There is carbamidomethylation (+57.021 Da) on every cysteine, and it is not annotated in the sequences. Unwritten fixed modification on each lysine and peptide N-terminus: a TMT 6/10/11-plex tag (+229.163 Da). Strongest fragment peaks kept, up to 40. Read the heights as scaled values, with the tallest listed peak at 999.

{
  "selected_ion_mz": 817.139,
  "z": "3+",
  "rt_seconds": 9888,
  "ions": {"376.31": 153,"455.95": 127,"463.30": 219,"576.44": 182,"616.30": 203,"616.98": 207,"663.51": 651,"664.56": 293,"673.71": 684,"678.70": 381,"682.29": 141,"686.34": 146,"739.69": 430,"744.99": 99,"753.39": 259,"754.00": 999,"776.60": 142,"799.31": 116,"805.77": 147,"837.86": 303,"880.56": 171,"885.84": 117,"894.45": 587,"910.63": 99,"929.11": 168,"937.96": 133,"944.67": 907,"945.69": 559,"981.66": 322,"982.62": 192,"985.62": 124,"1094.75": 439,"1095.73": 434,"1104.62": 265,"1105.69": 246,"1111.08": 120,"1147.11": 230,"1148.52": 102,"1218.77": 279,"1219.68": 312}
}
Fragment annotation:
944.67  y7
673.71  b11^2+
663.51  y4
894.45  b15^2+
945.69  y7 M+1
1094.75  b9
678.70  y10^2+
981.66  b8
837.86  b14^2+
664.56  y4 M+1
1218.77  y9
1104.62  y8
753.39  b12^2+
463.30  y2
616.30  b10^2+
982.62  b8 M+1
576.44  y3
376.31  y1
776.60  y5
937.96  b16^2+
455.95  b7^2+
799.31  y13^2+
910.63  b7
Sequence: PLNLSVGALHNCPAISLSK 99%
Mods: only the fixed ones
Chemical formula: C103[13C]8H187N27[15N]2O30S
Matched intensity: 64%
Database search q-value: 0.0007
Protein: Zinc finger protein 217 (ZNF217, O75362)
Protein positions: 686-704
Species: Homo sapiens
Observed mass: 2448.395 Da

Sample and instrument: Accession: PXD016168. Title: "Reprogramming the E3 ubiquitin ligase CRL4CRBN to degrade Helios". Source organism: Homo sapiens. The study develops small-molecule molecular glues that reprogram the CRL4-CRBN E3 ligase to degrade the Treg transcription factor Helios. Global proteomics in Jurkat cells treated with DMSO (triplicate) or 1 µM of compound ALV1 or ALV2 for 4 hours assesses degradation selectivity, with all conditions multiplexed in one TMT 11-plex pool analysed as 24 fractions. The sample: run type: fraction series; strain: Jurkat; material: cells; health: T-cell acute lymphoblastic leukemia cell line; time: 4 hours; tmt channels: vehicle (DMSO) x3, ALV1 1 µM, ALV2 1 µM; fraction: 16. The digest was prepared with trypsin. MS instrument: Orbitrap Fusion Lumos | fragmentation: CID. MS2 resolution: low (0.5 m/z tolerance).